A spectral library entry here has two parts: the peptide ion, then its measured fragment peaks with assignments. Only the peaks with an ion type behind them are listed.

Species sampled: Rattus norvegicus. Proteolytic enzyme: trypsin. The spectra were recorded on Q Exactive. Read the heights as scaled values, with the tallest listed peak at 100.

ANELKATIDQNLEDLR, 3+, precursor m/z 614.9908
mz 158.092 | rel_int 4 | id a2; mz 169.062 | rel_int 16 | id b2-17; mz 175.119 | rel_int 22 | id y1; mz 186.088 | rel_int 35 | id b2; mz 200.138 | rel_int 3 | id int(KA);
mz 216.098 | rel_int 3 | id int(NE-28); mz 226.083 | rel_int 8 | id int(NE-18); mz 242.187 | rel_int 3 | id int(LK); mz 243.134 | rel_int 2 | id int(EL); mz 244.091 | rel_int 14 | id int(NE);
mz 288.204 | rel_int 100 | id y2; mz 298.102 | rel_int 9 | id b3-17; mz 315.128 | rel_int 18 | id b3; mz 357.174 | rel_int 3 | id int(NEL); mz 403.232 | rel_int 24 | id y3;
mz 411.188 | rel_int 6 | id b4-17; mz 414.273 | rel_int 3 | id int(LKAT); mz 428.216 | rel_int 3 | id b4; mz 514.262 | rel_int 3 | id y4-18; mz 532.271 | rel_int 44 | id y4;
mz 609.344 | rel_int 2 | id b6-18; mz 627.348 | rel_int 8 | id b6; mz 645.350 | rel_int 24 | id y5; mz 728.394 | rel_int 11 | id b7; mz 742.370 | rel_int 12 | id y6-17;
mz 759.400 | rel_int 27 | id y6; mz 841.469 | rel_int 6 | id b8; mz 870.430 | rel_int 14 | id y7-17; mz 887.458 | rel_int 9 | id y7; mz 956.497 | rel_int 6 | id b9;
mz 985.470 | rel_int 2 | id y8-17; mz 1002.496 | rel_int 9 | id y8; mz 1084.568 | rel_int 3 | id b10
Confidence: 99%

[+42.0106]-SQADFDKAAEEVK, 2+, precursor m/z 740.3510
mz 102.056 | rel_int 16 | id a1; mz 120.081 | rel_int 16 | id immonium F; mz 129.102 | rel_int 81 | id y1-18; mz 130.050 | rel_int 18 | id b1; mz 147.113 | rel_int 52 | id y1;
mz 240.099 | rel_int 100 | id b2-18; mz 246.182 | rel_int 71 | id y2; mz 258.107 | rel_int 24 | id b2; mz 444.177 | rel_int 18 | id b4; mz 591.230 | rel_int 15 | id b5;
mz 646.334 | rel_int 15 | id y6; mz 667.321 | rel_int 19 | id y12-17^2+; mz 1222.577 | rel_int 21 | id y11
Confidence: 99%

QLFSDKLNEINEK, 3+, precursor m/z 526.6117
mz 120.081 | rel_int 90 | id immonium F; mz 129.102 | rel_int 100 | id y1-18; mz 130.085 | rel_int 11 | id y1-17; mz 147.114 | rel_int 18 | id y1; mz 214.153 | rel_int 22 | id a2;
mz 224.139 | rel_int 13 | id b2-18; mz 225.122 | rel_int 3 | id b2-17; mz 226.083 | rel_int 3 | id int(NE-18); mz 242.148 | rel_int 2 | id b2; mz 242.187 | rel_int 3 | id int(KL);
mz 244.093 | rel_int 9 | id int(NE); mz 244.129 | rel_int 4 | id int(DK); mz 258.146 | rel_int 11 | id y2-18; mz 276.157 | rel_int 3 | id y2; mz 357.180 | rel_int 8 | id int(LNE);
mz 390.197 | rel_int 16 | id y3; mz 407.724 | rel_int 4 | id b7-18^2+; mz 494.284 | rel_int 10 | id y8^2+; mz 503.283 | rel_int 13 | id y4; mz 520.613 | rel_int 13 | id parent-18^3+;
mz 520.939 | rel_int 10 | id parent-17^3+; mz 551.797 | rel_int 3 | id y9^2+; mz 573.274 | rel_int 10 | id b5-18; mz 586.798 | rel_int 3 | id y10-17^2+; mz 595.311 | rel_int 26 | id y10^2+;
mz 632.324 | rel_int 10 | id y5; mz 668.844 | rel_int 14 | id y11^2+; mz 669.349 | rel_int 16 | id y11^2+ 13C; mz 729.348 | rel_int 4 | id y6-17; mz 746.363 | rel_int 24 | id y6;
mz 859.452 | rel_int 17 | id y7
Confidence: 99%

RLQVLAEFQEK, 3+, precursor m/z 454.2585
mz 102.055 | rel_int 11 | id immonium E; mz 120.082 | rel_int 61 | id immonium F; mz 129.102 | rel_int 15 | id y1-18; mz 147.113 | rel_int 12 | id y1; mz 398.252 | rel_int 55 | id b3;
mz 469.327 | rel_int 58 | id a4; mz 497.319 | rel_int 100 | id b4; mz 551.281 | rel_int 11 | id y4; mz 680.323 | rel_int 19 | id y5
Confidence: 99%